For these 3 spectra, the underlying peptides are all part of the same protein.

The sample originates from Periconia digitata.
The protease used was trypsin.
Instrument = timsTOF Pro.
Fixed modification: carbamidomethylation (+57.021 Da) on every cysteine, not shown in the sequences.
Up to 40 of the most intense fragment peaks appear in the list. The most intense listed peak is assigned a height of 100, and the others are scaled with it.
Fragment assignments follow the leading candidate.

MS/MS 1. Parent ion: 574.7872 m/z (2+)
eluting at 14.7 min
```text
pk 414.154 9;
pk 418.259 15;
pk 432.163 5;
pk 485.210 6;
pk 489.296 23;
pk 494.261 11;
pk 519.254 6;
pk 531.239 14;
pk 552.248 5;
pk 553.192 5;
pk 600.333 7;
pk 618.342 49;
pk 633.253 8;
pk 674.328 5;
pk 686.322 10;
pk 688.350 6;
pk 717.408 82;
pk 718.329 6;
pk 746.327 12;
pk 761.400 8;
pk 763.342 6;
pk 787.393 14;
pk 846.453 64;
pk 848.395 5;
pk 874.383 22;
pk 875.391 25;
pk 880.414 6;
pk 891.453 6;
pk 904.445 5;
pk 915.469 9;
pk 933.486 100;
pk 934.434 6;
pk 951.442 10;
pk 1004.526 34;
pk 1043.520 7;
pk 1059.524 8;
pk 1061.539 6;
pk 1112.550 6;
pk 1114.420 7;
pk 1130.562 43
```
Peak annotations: 418.259 = y4, 489.296 = y5 +A, 618.342 = y6 +E, 717.408 = y7 +V, 846.453 = y8 +E, 933.486 = y9 +S, 1004.526 = y10 +A, 1061.539 = y11 +G, 432.163 = b5, 531.239 = b6 +V, 600.333 = y6-H2O, 915.469 = y9-H2O, 1043.520 = y11-H2O, 414.154 = b5-H2O
Proposed peptides:
1. SGASEVEALGTK 99%

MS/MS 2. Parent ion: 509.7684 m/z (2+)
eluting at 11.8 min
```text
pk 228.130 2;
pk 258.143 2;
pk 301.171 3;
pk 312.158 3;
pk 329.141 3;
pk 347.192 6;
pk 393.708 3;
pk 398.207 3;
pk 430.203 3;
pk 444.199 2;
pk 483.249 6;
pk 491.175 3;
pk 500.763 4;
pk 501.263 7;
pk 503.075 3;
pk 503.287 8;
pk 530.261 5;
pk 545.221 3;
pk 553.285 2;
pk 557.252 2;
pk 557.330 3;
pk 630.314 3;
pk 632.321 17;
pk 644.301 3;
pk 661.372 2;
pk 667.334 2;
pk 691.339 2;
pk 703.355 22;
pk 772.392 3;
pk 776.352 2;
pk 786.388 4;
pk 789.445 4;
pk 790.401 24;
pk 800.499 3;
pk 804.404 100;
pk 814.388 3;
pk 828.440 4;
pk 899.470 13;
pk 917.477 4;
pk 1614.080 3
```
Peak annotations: 347.192 = y3 +AEK, 503.287 = y5 +GV, 632.321 = y6 +E, 703.355 = y7 +A, 804.404 = y8 +T, 917.477 = y9 +L, 258.143 = y2-H2O, 786.388 = y8-H2O, 393.708 = y8-H2O++, 899.470 = y9-H2O, 500.763 = prec-H2O++, 501.263 = prec-NH3++
Proposed peptides:
1. TLTAEGVAEK 99%

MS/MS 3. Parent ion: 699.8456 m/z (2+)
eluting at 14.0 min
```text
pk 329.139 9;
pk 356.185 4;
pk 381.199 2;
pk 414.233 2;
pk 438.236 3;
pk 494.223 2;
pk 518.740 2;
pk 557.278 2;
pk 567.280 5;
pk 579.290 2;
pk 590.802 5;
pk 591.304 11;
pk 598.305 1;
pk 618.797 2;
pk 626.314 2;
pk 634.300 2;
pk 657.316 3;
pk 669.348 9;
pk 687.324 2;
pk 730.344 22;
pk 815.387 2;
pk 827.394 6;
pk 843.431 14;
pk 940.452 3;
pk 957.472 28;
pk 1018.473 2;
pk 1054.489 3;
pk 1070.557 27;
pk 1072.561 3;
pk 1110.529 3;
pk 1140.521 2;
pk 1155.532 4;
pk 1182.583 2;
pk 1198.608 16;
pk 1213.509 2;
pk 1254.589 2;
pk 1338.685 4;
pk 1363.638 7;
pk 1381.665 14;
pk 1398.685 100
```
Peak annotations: 438.236 = y4, 567.280 = y5 +E, 730.344 = y6 +Y, 843.431 = y7 +L, 957.472 = y8 +N, 1070.557 = y9 +L, 1198.608 = y10 +Q, 329.139 = b3 +AEQ, 669.348 = b6 +LNL, 1018.473 = b9 +YEG, 1155.532 = b10 +H, 940.452 = y8-NH3, 590.802 = y10-H2O++, 591.304 = y10-NH3++, 815.387 = b7-NH3, 1398.685 = prec
Proposed peptides:
1. AEQLNLYEGHPK 99%

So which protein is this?
AAA+ ATPase domain-containing protein (PDIGIT_LOCUS5910, A0A9W4UD95).

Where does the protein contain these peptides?
AEQLNLYEGHPK (62-73), SGASEVEALGTK (322-333), TLTAEGVAEK (470-479).

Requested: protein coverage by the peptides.
In residues: 34 of 656, or 5%.